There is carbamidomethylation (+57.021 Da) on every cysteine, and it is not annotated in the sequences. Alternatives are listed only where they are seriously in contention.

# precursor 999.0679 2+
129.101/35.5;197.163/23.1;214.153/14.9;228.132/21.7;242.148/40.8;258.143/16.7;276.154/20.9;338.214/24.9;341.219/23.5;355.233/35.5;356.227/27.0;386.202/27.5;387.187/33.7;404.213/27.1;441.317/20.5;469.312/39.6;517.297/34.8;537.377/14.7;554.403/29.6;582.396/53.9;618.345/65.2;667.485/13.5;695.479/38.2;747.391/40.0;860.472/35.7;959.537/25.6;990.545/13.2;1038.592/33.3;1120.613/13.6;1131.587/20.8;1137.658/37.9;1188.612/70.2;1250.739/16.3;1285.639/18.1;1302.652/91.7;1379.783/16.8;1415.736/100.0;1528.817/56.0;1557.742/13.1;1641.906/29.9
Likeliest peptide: KVQLLLNGGDVLETLQEK
Certainty: near certain
Modifications: none
Mass error: +0.4 ppm
Intensity explained: 94%
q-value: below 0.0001
Source protein: Glutamate--cysteine ligase catalytic subunit (Gclc, P97494)
Location: 64-81
Measured neutral mass: 1996.121 Da
Peak assignments:
129.101/35.5 y1-18;197.163/23.1 none;214.153/14.9 int. QL-28;228.132/21.7 int. VQ;242.148/40.8 int. QL;258.143/16.7 y2-18;276.154/20.9 y2;338.214/24.9 b3-18;341.219/23.5 int. VQL;355.233/35.5 int. QLL;356.227/27.0 b3;386.202/27.5 y3-18;387.187/33.7 y3-17;404.213/27.1 y3;441.317/20.5 a4;469.312/39.6 b4;517.297/34.8 y4;537.377/14.7 none;554.403/29.6 a5;582.396/53.9 b5;618.345/65.2 y5;667.485/13.5 a6;695.479/38.2 b6;747.391/40.0 y6;860.472/35.7 y7;959.537/25.6 y8;990.545/13.2 precursor-17^2;1038.592/33.3 b10;1120.613/13.6 none;1131.587/20.8 y10;1137.658/37.9 b11;1188.612/70.2 y11;1250.739/16.3 b12;1285.639/18.1 none;1302.652/91.7 y12;1379.783/16.8 b13;1415.736/100.0 y13;1528.817/56.0 y14;1557.742/13.1 none;1641.906/29.9 y15

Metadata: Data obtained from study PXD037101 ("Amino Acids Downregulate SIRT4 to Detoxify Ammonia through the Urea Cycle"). Source species: Mus musculus. Recorded for this sample: material: liver; extract: carbamyl-lysine peptide immunoenrichment. Peptides were produced with trypsin as the protease. Fragment spectra were generated by HCD and measured on Orbitrap Fusion Lumos.